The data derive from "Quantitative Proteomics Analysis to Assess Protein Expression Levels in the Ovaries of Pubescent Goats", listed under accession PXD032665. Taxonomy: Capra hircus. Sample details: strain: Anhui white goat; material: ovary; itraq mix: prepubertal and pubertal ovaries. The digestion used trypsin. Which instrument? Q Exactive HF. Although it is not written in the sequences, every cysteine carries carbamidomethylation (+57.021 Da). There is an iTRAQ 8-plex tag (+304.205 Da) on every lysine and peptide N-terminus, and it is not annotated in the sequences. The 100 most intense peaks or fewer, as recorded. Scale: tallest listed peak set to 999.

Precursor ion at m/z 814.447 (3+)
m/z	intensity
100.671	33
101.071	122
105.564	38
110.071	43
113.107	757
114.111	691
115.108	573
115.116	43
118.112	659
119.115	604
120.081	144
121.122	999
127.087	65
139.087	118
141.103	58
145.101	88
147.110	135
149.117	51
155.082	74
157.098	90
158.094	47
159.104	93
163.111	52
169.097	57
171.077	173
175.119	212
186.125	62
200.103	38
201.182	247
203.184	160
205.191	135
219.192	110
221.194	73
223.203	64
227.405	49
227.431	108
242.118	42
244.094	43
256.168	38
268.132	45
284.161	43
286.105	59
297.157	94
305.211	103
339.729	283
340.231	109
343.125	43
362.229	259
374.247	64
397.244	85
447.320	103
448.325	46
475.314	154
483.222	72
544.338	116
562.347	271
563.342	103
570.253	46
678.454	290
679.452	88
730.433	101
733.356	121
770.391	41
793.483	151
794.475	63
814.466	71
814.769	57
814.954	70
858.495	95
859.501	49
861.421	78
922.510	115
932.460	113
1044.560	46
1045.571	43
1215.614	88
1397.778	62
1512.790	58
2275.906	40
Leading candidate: GLSPAQADSQFLEN[Deamidated]AKR
Estimated confidence: 99%
Other possibilities: none in contention
Modifications: deamidation on N14
Elemental formula: C92[13C]14H173N29[15N]2O34
Calculated monoisotopic mass: 2440.3172 Da
Explained intensity: 67%
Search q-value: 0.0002
Ion assignments:
175.119,y1
678.454,y3
339.729,y3 2+
793.483,y4
397.244,y4 2+
922.510,y5
1397.778,y9
1512.790,y10
362.229,b1
475.314,b2
562.347,b3
730.433,b5
858.495,b6
1044.560,b8
158.094,y1-NH3
544.338,b3-H2O
447.320,a2
297.157,PAQ internal
570.253,PAQADS internal
101.071,imm Q
305.211,tag ion
113.107,reporter
114.111,reporter
115.108,reporter
115.116,reporter
118.112,reporter
119.115,reporter
121.122,reporter
340.231,y3 2+ isotope
448.325,a2 isotope
679.452,y3 isotope
859.501,b6 isotope
1045.571,b8 isotope